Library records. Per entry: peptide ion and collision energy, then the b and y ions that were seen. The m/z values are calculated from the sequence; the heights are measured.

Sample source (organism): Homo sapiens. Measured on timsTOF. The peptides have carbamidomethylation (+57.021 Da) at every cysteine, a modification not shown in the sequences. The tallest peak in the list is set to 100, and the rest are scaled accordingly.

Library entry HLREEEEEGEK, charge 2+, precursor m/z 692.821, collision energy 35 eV
<pre>
333.177:77.98 y3
407.251:100.00 b3
462.219:55.03 y4
591.262:62.40 y5
665.337:73.39 b5
720.305:59.62 y6
794.379:35.79 b6
923.422:66.99 b7
1052.464:89.89 b8
1109.486:31.20 b9
1134.491:23.85 y9
1247.575:66.06 y10
</pre>

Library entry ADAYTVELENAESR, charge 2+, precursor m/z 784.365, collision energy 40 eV
<pre>
391.194:98.05 y3
576.274:62.74 y5
705.316:31.37 y6
750.330:39.21 b7
818.400:50.98 y7
947.443:100.00 y8
1046.511:19.60 y9
1147.559:30.40 y10
</pre>

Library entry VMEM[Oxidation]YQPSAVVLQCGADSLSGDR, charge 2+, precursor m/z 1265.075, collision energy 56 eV
<pre>
347.167:42.02 y3
360.159:86.57 b3
434.199:49.58 y4
507.194:7.56 b4
634.315:25.22 y6
670.258:100.00 b5
749.342:51.27 y7
798.316:50.44 b6
820.380:27.73 y8
877.401:55.47 y9
1037.432:56.30 y10
1053.438:57.13 b9
1165.490:10.93 y11
1278.574:36.96 y12
1377.643:59.67 y13
</pre>

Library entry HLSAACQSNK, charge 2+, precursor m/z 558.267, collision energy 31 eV
<pre>
338.182:100.00 b3
480.257:20.23 b5
707.314:77.54 y6
768.346:79.79 b7
855.378:47.19 b8
865.383:21.35 y8
978.467:58.45 y9
</pre>

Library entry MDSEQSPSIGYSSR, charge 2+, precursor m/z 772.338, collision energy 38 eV
<pre>
247.075:18.36 b2
262.151:65.23 y2
334.107:13.05 b3
349.183:42.99 y3
463.149:39.14 b4
512.246:36.23 y4
569.268:31.40 y5
591.208:52.20 b5
678.240:32.86 b6
769.384:56.05 y7
862.325:28.49 b8
866.437:100.00 y8
953.469:74.41 y9
975.409:20.29 b9
1081.527:10.63 y10
1210.570:28.98 y11
1297.602:25.61 y12
1369.558:16.91 b13
1412.629:26.10 y13
</pre>

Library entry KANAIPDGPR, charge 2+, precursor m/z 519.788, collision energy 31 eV
<pre>
329.193:59.13 y3
385.219:21.74 b4
444.220:63.48 y4
498.303:93.90 b5
541.273:100.00 y5
654.357:33.91 y6
710.383:82.62 b7
725.394:28.69 y7
839.437:56.54 y8
910.474:32.18 y9
</pre>

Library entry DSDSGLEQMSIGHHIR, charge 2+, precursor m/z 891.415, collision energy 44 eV
<pre>
425.262:58.59 y3
562.321:95.70 y4
575.231:79.98 b6
619.342:100.00 y5
732.426:64.31 y6
819.458:25.71 y7
832.332:91.41 b8
950.499:85.69 y8
963.372:35.72 b9
1078.557:77.15 y9
1207.600:72.85 y10
</pre>

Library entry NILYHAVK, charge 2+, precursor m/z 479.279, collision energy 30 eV
<pre>
228.134:38.38 b2
317.218:20.64 y3
454.277:24.41 y4
617.341:31.10 y5
641.341:11.33 b5
712.378:11.92 b6
730.425:100.00 y6
811.446:2.62 b7
843.509:15.11 y7
</pre>

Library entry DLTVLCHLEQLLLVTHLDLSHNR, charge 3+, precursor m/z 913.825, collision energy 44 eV
<pre>
289.162:43.92 y2
330.166:47.29 b3
496.257:27.71 y8++
596.315:75.68 y10++
605.300:40.55 b10++
626.337:27.71 y5
661.842:56.74 b11++
741.364:41.89 y6
765.941:47.29 y13++
839.408:23.65 b7
854.448:34.45 y7
951.034:27.03 y16++
952.492:36.47 b8
991.507:14.87 y8
1019.563:100.00 y17++
1092.554:33.11 y9
1114.111:55.42 b19++
1191.623:60.16 y10
1205.655:45.95 y20++
1256.179:27.03 y21++
1322.677:29.05 b11
</pre>

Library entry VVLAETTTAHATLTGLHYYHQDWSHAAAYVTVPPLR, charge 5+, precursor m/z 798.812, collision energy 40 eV
<pre>
312.228:60.21 b3
482.309:88.77 y4
581.377:53.08 y5
647.867:92.87 y12++
682.425:78.56 y6
705.385:66.31 b14++
781.493:66.31 y7
841.936:48.97 y15++
905.965:79.59 y16++
944.556:50.00 y8
974.495:95.90 y17++
1015.594:63.28 y9
1086.631:55.08 y10
1137.558:48.97 y19++
1157.668:80.62 y11
1195.632:70.41 b12
1291.140:100.00 y22++
</pre>